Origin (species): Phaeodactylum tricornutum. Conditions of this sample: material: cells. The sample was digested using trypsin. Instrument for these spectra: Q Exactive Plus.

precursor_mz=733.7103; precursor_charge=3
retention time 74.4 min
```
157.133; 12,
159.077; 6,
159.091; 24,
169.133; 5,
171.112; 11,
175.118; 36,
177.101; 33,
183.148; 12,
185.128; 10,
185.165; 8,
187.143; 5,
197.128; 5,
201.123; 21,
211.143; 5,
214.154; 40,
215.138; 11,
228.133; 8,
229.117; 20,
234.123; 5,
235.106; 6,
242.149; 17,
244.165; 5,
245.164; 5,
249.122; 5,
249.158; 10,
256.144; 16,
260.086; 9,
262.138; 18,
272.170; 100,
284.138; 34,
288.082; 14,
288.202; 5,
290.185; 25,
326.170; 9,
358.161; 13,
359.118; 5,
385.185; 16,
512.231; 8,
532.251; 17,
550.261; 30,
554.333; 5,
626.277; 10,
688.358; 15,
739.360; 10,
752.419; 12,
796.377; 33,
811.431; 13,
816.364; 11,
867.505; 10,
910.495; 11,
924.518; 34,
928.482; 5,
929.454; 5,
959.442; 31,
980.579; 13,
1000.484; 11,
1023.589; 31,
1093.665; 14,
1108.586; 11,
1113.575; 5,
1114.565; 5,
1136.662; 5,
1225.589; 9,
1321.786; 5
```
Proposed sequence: (+57.02)-FLAGSDPIDILAIGSC(+57.02)HIDK [30%]
Neutral mass: 2198.109 Da
Identified fragments: 177.101 -> a(1)+ | 262.138 -> y(2)+ | 290.185 -> a(2)+ | 816.364 -> y(7)+ | 929.454 -> y(8)+ | 1000.484 -> y(9)+ | 1113.575 -> y(10)+